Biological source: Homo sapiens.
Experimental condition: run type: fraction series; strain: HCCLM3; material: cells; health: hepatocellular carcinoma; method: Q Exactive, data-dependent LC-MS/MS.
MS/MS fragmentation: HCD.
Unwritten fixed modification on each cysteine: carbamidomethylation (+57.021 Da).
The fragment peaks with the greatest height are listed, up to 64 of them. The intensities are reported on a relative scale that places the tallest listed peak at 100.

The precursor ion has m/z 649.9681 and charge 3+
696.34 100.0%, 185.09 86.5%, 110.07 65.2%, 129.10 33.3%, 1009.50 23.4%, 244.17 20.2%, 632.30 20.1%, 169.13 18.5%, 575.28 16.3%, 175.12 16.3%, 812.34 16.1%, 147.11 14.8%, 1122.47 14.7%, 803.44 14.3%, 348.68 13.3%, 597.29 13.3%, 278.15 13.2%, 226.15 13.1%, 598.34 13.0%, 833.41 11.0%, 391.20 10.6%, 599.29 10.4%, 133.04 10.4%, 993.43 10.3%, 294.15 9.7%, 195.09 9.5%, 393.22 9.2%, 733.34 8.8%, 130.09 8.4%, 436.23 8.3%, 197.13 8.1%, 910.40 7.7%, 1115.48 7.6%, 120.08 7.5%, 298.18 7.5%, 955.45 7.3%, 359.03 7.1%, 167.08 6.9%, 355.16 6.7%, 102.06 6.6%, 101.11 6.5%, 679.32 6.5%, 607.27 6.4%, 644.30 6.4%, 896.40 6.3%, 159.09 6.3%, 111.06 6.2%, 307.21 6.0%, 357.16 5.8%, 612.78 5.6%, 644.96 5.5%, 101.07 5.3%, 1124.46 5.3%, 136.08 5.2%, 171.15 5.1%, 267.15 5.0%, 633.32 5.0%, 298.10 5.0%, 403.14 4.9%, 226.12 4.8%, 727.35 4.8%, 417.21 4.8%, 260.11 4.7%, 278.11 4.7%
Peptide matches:
- KPVCNQVECHPYFNR (99%)
Mods: only the fixed ones | Theoretical neutral mass: 1946.8880 Da | Error: -2.8 ppm | Share of listed intensity explained: 51% | Protein: Aldo-keto reductase family 1 member C3 (AKR1C3, P42330) | Location: 185-199 | Precursor neutral mass: 1946.882 Da | Order taken from the database: C4-N5, P11-Y12, F13-N14
Assigned peaks:
immonium Q: 101.07
a1: 101.11
immonium E: 102.06
immonium H: 110.07
immonium F: 120.08
immonium C(cam): 133.04
immonium Y: 136.08
internal PV-CO: 169.13
y1: 175.12
internal PV: 197.13
b2: 226.15
internal VC: 260.11
internal CH: 298.10
b3-H2O: 307.21
y5^2: 348.68
internal PVC: 357.16
internal CNQ: 403.14
y6^2: 417.21
y3: 436.23
b5: 599.29
y14^3: 607.27
p-NH3^3: 644.30
y5-NH3: 679.32
y5: 696.34
b6: 727.35
y12^2: 812.34
y6: 833.41
y14^2: 910.40
b8: 955.45
y7: 993.43
b9: 1115.48
y8: 1122.47